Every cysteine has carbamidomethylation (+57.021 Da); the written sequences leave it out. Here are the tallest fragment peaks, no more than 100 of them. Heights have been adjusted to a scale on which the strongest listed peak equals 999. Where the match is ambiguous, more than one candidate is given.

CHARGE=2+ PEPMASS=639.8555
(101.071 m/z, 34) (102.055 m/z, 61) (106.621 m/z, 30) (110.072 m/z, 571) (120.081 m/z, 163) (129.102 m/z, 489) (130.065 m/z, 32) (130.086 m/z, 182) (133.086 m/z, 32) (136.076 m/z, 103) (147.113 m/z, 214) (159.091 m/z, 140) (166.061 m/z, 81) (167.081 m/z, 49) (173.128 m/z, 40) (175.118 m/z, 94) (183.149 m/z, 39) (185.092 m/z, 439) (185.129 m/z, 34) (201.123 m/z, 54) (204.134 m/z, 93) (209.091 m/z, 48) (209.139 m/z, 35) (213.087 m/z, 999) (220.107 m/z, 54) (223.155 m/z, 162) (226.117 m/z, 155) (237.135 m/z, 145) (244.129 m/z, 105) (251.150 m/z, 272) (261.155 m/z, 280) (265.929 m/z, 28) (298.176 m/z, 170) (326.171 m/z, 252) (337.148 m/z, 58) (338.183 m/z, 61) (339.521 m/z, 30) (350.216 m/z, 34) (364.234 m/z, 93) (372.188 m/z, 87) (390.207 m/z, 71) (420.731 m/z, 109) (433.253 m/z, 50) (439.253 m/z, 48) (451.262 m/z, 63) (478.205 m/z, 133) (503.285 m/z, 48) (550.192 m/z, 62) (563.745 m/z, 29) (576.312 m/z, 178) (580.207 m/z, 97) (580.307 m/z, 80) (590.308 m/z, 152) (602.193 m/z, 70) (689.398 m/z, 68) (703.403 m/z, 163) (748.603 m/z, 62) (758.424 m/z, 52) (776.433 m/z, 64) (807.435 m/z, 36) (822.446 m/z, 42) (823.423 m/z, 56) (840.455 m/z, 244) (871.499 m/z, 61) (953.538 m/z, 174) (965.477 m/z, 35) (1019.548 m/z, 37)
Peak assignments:
147.11: y1 +K
261.16: y2 +N
503.29: y4 +LE
590.31: y5 +S
703.40: y6 +L
840.46: y7 +H
420.73: y7²⁺
953.54: y8 +L
213.09: b2 +[Delta:H(2)C(2)]-DA
326.17: b3 +I
439.25: b4 +L
576.31: b5 +H
689.40: b6 +L
776.43: b7 +S
129.10: y1-H2O
130.09: y1-NH3
244.13: y2-NH3
372.19: y3-H2O
822.45: y7-H2O
823.42: y7-NH3
758.42: b7-H2O
871.50: b8-H2O
185.09: a2
298.18: a3
173.13: LS-CO internal
185.13: AI internal
201.12: LS internal
223.16: LH-CO internal
251.15: LH internal
338.18: HLS internal
364.23: ILH internal
451.26: LHLS internal
102.06: immonium E
110.07: immonium H
Best hit: [Delta:H(2)C(2)]-DAILHLSLENK
Confidence in the match: 0.90
Calculated monoisotopic mass: 1277.6980 Da
Bond coverage: 8 of 10
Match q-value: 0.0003
Protein: Phosphoethanolamine N-methyltransferase (PMT, Q8IDQ9)
Species: Plasmodium falciparum
Residues the ladder does not order: D1-A2, L8-E9

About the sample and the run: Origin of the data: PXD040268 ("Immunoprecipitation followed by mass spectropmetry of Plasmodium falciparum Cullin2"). The material is from Plasmodium falciparum 3D7. Conditions of this sample: material: asexual blood-stage parasites (saponin-isolated); genotype: PfCullin-2-cDDHA knock-in (HA-tagged); treatment: bait PfCullin-2-HA; extract: anti-HA immunoprecipitate. Proteolysis: trypsin. Instrument: Q Exactive HF, HCD.